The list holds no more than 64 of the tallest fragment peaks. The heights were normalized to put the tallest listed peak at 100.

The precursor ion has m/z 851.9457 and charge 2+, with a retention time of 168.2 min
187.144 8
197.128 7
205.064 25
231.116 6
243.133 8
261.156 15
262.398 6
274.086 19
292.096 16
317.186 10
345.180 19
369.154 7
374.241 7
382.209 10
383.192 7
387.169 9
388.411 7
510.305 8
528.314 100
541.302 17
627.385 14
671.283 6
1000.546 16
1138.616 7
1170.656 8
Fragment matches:
261.156 y2
374.241 y3
528.314 y5
627.385 y6
1000.546 y9
1170.656 y11
205.064 b2
292.096 b3
274.086 b3-H2O
387.169 b4-H2O
197.128 int. VP
231.116 int. MV
243.133 int. IE
382.209 int. PGLN
Candidate: M[Oxidation]GSIQGLIEMVPGLNK (very strong, 99%)
Molecular formula: C73H127N19O23S2 | Bond coverage: 8 of 15 | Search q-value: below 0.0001 | Source protein: Signal recognition particle protein (ffh, Q8KD87) | Observed mass: 1701.877 Da | Order not fixed by the main ion series: M1-G2, I4-Q5, G6-L7, I8-M10, P12-G13, N15-K16

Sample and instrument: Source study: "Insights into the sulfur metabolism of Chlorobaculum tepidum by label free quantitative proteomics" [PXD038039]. Organism(s): Chlorobaculum tepidum TLS. Experimental condition: material: whole cell lysate; time: 40 hours post incubation. The digest was prepared with trypsin. Dissociation method: HCD.